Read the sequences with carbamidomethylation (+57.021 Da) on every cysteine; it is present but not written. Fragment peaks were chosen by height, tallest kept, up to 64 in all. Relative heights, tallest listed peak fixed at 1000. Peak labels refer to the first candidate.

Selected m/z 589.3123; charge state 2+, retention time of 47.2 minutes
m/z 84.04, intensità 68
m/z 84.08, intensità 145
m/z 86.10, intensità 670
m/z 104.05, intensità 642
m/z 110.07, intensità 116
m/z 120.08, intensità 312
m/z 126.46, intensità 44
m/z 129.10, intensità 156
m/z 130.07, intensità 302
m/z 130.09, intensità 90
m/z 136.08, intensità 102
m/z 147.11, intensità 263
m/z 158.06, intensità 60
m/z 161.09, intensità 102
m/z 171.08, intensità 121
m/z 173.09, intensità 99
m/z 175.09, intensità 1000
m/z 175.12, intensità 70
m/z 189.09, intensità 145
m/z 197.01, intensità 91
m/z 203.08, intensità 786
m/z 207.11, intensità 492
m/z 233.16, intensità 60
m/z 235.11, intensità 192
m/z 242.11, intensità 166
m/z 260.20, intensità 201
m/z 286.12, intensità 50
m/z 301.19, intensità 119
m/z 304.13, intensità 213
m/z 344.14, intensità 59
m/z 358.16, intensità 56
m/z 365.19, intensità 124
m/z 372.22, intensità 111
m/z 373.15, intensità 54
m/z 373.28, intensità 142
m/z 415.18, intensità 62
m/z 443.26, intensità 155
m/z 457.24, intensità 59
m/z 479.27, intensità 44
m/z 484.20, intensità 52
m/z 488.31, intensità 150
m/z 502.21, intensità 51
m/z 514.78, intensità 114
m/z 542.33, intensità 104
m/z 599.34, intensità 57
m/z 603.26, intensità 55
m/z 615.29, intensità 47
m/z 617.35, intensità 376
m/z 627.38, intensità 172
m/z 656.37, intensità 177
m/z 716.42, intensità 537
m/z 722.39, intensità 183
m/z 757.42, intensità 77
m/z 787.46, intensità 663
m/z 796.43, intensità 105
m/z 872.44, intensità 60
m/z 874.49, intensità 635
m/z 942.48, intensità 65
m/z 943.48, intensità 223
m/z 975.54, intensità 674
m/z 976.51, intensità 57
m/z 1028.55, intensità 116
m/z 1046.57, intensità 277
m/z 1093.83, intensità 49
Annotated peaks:
84.04  imm(E-H2O)
84.08  imm(K-NH3)
86.10  imm(L/I)
104.05  imm(M)
129.10  y1-H2O
130.09  y1-NH3
147.11  y1
161.09  internal-TS-CO
171.08  internal-TS-H2O
173.09  internal-AT
175.09  a2
189.09  internal-TS
203.08  b2
260.20  y2
286.12  b3-H2O
304.13  b3
344.14  internal-VED
358.16  internal-EDI
373.15  b4-H2O
373.28  y3
415.18  internal-AVED
479.27  y9-H2O^2
488.31  y4
514.78  y10-H2O^2
599.34  y5-H2O
617.35  y5
716.42  y6
787.46  y7
874.49  y8
975.54  y9
1028.55  y10-H2O
1046.57  y10
Assignment: MATSAVEDIIK [confident]
Molecular formula: C50H88N12O18S
Calculated mass: 1176.6060 Da
Intensity explained: 68%
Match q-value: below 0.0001
From protein: Nicotinamide-nucleotide adenylyltransferase (SMACR_08788, A0A8S8ZFN5)
Species: Sordaria macrospora
Observed mass: 1176.610 Da
Order taken from the database: none
Probably mixed in: INHPIFLAGM[+15.9949]NVAAGPK/3 at m/z 589.32, with y3 301.19, b3 365.19, y4 372.22, y5 443.26, y6 542.33, y7 656.37

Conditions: The sample was taken from Sordaria macrospora. Sample details: strain: R19027 (wild type); genotype: wild type; genome: PRJNA391581; material: mycelium; time: 7 days; medium: BMM liquid medium; method: trypsin digestion, pH 8. Digestion of the proteins employed trypsin.